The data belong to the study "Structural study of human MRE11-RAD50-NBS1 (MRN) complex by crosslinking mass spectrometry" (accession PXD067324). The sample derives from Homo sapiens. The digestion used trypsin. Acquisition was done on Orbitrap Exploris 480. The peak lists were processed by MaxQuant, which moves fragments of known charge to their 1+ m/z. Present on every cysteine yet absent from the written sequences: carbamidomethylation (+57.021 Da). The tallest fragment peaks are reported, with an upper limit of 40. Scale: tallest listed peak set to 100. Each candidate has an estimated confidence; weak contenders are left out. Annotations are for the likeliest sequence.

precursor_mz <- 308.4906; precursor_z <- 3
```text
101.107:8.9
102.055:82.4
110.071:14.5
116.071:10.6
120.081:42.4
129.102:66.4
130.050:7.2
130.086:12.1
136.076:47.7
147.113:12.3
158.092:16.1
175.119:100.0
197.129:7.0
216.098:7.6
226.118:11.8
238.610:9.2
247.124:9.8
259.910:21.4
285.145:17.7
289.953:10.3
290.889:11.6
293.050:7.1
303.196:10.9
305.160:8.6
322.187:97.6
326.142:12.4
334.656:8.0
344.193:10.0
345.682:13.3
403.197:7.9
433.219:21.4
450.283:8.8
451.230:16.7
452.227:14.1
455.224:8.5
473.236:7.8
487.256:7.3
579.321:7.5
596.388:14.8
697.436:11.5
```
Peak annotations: 175.119 = y1 +R, 322.187 = y2 +F, 450.283 = y3 +K, 579.321 = y4 +E, 216.098 = b2 +SQ, 158.092 = y1-NH3, 305.160 = y2-NH3, 345.682 = y5-H2O(2+), 101.107 = K immonium, 102.055 = E immonium, 120.081 = F immonium
Putative IDs: {"SQEEKFR": "98%"}
Modifications: none
Elemental formula: C39H62N12O14
Monoisotopic mass: 922.4508 Da
Intensity explained: 48%
Measured neutral mass: 922.450 Da